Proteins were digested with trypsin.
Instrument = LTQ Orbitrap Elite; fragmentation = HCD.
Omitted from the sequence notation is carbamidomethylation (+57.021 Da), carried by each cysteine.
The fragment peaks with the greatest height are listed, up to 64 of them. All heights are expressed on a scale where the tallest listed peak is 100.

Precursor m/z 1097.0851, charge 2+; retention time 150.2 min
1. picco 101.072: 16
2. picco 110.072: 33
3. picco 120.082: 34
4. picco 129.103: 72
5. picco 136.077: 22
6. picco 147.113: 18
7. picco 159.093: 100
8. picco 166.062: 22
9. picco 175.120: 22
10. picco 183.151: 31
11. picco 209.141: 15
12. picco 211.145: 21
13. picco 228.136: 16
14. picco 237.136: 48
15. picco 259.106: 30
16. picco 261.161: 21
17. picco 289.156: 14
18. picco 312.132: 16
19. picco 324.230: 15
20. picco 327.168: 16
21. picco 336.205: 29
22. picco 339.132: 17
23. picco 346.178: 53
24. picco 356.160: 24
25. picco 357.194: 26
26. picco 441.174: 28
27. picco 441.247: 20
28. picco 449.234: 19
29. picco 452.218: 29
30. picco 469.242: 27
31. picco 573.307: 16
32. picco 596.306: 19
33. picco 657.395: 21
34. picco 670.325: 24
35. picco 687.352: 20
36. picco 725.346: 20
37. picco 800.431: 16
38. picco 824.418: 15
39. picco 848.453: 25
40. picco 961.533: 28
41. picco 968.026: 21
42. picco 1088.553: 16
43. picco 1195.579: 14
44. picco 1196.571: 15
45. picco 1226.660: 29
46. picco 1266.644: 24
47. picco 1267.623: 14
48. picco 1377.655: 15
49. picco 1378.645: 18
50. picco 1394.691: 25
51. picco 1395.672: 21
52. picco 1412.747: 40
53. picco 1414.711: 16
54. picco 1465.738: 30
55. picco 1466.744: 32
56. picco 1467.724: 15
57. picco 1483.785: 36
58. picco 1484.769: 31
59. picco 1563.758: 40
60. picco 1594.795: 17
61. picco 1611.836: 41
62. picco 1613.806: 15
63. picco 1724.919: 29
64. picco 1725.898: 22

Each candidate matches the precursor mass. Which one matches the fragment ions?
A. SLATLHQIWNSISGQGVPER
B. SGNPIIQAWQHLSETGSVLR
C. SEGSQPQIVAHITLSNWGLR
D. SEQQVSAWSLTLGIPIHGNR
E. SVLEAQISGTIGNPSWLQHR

The answer is B, SGNPIIQAWQHLSETGSVLR. Matched ions (b and y): 1 for A, 12 for B, 1 for C, 3 for D and 1 for E.

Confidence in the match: firm
Labelled peaks: 101.072 imm Q | 110.072 imm H | 159.093 imm W | 175.120 y1 | 183.151 internal-PI-28 | 211.145 internal-PI | 259.106 b3 | 324.230 internal-PII | 339.132 b4-17 | 356.160 b4 | 441.247 a5 | 452.218 b5-17 | 469.242 b5 | 848.453 y8 | 961.533 y9 | 968.026 y17^2 | 1088.553 precursor-17^2 | 1226.660 y11 | 1412.747 y12 | 1414.711 b13-18 | 1465.738 y13-18 | 1466.744 y13-17 | 1483.785 y13 | 1594.795 y14-17 | 1611.836 y14 | 1724.919 y15